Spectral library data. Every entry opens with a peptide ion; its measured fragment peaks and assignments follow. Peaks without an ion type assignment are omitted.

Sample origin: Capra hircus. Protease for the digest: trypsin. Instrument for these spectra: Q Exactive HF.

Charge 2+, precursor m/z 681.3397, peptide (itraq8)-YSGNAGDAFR
picco 112.087 int. 150 (imm R-NH3)
picco 136.076 int. 138 (imm Y)
picco 158.092 int. 225 (y1-NH3)
picco 175.119 int. 714 (y1)
picco 244.094 int. 104 (int. AGD)
picco 305.165 int. 177 (y2-NH3)
picco 330.140 int. 72 (int. SGNA)
picco 393.224 int. 999 (y3)
picco 440.277 int. 190 (a1)
picco 468.275 int. 238 (b1)
picco 565.273 int. 114 (y5)
picco 612.331 int. 84 (b3)
picco 636.312 int. 127 (y6)
picco 726.369 int. 118 (b4)
picco 807.376 int. 136 (y8)
picco 894.409 int. 512 (y9)
picco 969.445 int. 149 (b7)
picco 1040.481 int. 104 (b8)
Confidence: near certain, 99%

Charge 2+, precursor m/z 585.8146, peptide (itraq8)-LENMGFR
picco 102.055 int. 221 (imm E)
picco 104.053 int. 347 (imm M)
picco 112.087 int. 239 (imm R-NH3)
picco 158.093 int. 360 (y1-NH3)
picco 175.119 int. 999 (y1)
picco 305.212 int. 194 (whole tag)
picco 362.180 int. 275 (y3-NH3)
picco 418.292 int. 412 (b1)
picco 547.334 int. 392 (b2)
picco 624.295 int. 632 (y5)
picco 661.381 int. 297 (b3)
picco 753.346 int. 499 (y6)
picco 849.433 int. 301 (b5)
Confidence: very likely, 95%

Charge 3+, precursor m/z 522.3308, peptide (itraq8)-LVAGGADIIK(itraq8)
picco 186.088 int. 149 (int. AGG)
picco 305.209 int. 285 (whole tag)
picco 418.293 int. 939 (b1)
picco 451.314 int. 999 (y1)
picco 517.361 int. 648 (b2)
picco 564.395 int. 572 (y2)
picco 588.398 int. 277 (b3)
picco 702.440 int. 252 (b5)
picco 888.505 int. 740 (b7)
Confidence: near certain, 99%

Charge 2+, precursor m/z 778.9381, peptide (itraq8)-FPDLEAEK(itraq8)
picco 326.171 int. 156 (int. PDL)
picco 424.284 int. 514 (a1)
picco 451.317 int. 379 (y1)
picco 452.277 int. 999 (b1)
picco 526.250 int. 78 (int. PDLEA)
picco 580.360 int. 132 (y2)
picco 651.395 int. 202 (y3)
picco 664.357 int. 130 (b3)
picco 893.520 int. 131 (y5)
picco 1105.601 int. 356 (y7)
Confidence: near certain, 99%